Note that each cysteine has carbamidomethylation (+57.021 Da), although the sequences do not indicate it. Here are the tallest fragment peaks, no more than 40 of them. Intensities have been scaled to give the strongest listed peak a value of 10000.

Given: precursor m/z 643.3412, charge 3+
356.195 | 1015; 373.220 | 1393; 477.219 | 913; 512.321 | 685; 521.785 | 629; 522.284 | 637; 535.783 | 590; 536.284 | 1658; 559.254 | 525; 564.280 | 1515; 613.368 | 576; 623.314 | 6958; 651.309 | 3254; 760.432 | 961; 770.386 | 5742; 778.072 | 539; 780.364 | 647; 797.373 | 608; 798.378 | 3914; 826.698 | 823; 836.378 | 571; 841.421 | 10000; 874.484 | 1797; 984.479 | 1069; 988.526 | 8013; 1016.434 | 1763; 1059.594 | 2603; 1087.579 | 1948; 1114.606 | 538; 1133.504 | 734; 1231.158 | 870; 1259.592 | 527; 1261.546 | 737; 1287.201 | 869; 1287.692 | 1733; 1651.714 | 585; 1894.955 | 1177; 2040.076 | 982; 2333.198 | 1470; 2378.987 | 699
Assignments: y3 +PTR = 373.220, y4 +Y = 536.284, y5 +S = 623.314, y6 +F = 770.386, y7 +A = 841.421, b5 = 512.321, b6 +T = 613.368, b7 +F = 760.432, b8 +N = 874.484, b9 +N = 988.526, b10 +V = 1087.579, y3-NH3 = 356.195, b10-NH3^2+ = 535.783, b12-H2O = 1287.692, a10 = 1059.594
Peptide: IKGNVTFNNVAFSYPTR (confidence 0.99)
Elemental formula: C88H134N24O25 | Error: +3.4 ppm | Cleavages seen: 10 of 16 | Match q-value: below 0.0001 | Residues the ladder does not order: I1-V5, P15-R17

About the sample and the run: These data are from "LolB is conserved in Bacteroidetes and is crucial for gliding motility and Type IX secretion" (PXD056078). The sample was taken from Flavobacterium johnsoniae. Enzymatic digestion was performed using trypsin. Acquisition was done on timsTOF Pro.